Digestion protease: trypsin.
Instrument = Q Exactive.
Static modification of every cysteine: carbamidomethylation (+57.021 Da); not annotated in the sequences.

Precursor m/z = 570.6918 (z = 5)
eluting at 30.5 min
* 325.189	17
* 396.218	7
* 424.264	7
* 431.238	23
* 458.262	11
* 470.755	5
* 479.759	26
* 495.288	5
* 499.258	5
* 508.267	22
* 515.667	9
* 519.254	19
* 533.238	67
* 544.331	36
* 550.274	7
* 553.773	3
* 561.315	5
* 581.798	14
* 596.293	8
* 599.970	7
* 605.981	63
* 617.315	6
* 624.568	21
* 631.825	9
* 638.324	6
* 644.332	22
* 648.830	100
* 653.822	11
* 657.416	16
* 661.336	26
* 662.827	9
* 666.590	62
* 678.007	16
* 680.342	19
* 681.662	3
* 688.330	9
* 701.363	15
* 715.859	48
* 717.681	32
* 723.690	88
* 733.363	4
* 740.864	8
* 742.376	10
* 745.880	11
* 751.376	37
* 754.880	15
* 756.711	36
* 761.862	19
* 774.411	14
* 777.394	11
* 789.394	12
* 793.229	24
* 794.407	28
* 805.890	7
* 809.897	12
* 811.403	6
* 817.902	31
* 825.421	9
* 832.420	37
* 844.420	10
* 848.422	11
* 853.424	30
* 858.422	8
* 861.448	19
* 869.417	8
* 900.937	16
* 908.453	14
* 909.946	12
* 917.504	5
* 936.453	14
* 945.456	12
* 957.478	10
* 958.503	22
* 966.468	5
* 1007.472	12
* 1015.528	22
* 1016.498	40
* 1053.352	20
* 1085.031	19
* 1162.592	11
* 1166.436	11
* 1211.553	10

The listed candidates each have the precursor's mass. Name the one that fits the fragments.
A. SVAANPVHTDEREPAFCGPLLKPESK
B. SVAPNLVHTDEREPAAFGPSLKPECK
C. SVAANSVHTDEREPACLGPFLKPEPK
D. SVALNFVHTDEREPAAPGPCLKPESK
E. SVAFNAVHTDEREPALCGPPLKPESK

Answer: B
Tally of matched b and y ions: 0 for A, 23 for B, 2 for C, 8 for D and 3 for E.

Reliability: 99%
Peak assignments:
- PNL internal, 325.189
- y8-H2O^2, 470.755
- y8^2, 479.759
- y9-H2O^2, 499.258
- y9^2, 508.267
- y4, 533.238
- PNLVH internal, 561.315
- y10^2, 581.798
- y16^3, 605.981
- y11^2, 617.315
- y12-NH3^2, 644.332
- y5, 661.336
- y18^3, 678.007
- y13^2, 701.363
- b13-H2O^2, 715.859
- y19^3, 723.690
- y20^3, 756.711
- y6, 774.411
- y21^3, 794.407
- y22^3, 832.420
- b16^2, 844.420
- b24^3, 848.422
- y7, 861.448
- y16^2, 908.453
- y8, 958.503
- y18-H2O^2, 1007.472
- y9, 1015.528
- y18^2, 1016.498
- y19^2, 1085.031
- y10, 1162.592